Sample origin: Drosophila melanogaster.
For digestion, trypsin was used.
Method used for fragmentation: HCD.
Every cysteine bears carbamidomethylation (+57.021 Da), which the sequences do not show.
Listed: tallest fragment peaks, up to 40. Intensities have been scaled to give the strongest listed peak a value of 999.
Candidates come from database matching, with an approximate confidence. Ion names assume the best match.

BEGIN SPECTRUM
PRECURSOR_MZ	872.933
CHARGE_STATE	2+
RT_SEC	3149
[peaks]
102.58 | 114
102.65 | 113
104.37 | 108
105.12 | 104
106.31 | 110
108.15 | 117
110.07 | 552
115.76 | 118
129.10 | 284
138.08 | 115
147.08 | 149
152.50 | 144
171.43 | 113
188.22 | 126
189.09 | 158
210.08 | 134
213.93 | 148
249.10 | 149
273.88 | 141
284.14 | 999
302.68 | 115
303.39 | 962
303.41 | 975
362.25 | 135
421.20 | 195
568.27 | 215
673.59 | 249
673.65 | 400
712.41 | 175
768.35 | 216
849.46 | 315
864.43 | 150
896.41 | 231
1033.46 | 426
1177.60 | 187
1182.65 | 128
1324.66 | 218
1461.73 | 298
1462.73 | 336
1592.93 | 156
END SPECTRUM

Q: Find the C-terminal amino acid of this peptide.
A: Glutamine, symbol Q.

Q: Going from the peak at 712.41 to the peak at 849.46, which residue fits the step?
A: The peaks are 137.05 apart, matching histidine (H) with residue mass 137.06.

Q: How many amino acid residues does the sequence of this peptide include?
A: Residues: 14.

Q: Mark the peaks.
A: 147.08 [y(1)], 284.14 [y(2)], 421.20 [y(3)], 568.27 [y(4)], 768.35 [y(6)], 896.41 [y(7)], 1033.46 [y(8)], 712.41 [b(6)], 849.46 [b(7)], 1177.60 [b(10)], 1324.66 [b(11)], 1461.73 [b(12)], 864.43 [precursor-NH3(2+)], 110.07 [imm. H], 1462.73 [b(12)+i]

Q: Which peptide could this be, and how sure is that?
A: LKNDQIHQAEFHHQ [95%]